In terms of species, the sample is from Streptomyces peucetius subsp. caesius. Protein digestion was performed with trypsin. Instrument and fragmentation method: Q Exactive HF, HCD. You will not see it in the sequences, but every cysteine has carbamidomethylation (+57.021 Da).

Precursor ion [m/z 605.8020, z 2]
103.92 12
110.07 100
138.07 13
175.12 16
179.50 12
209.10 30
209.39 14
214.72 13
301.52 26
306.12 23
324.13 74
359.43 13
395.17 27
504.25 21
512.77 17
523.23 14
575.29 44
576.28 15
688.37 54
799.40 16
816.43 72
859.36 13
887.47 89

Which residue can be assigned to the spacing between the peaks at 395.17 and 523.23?
They sit 128.06 apart, and that matches glutamine (Q) (residue mass 128.06).

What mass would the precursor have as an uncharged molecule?
It is 1209.589 Da, since (m/z − 1.00728) × 2 gives that value.

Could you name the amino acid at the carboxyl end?
Arginine (R).

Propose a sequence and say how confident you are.
1) DAHAQIASGAGGR (high)

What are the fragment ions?
y1 at 175.12, y6 at 504.25, y7 at 575.29, y8 at 688.37, y9 at 816.43, y10 at 887.47, y11²⁺ at 512.77, b3 at 324.13, b4 at 395.17, b5 at 523.23, y9-NH3 at 799.40, b3-H2O at 306.12, int(AH) at 209.10, immonium H at 110.07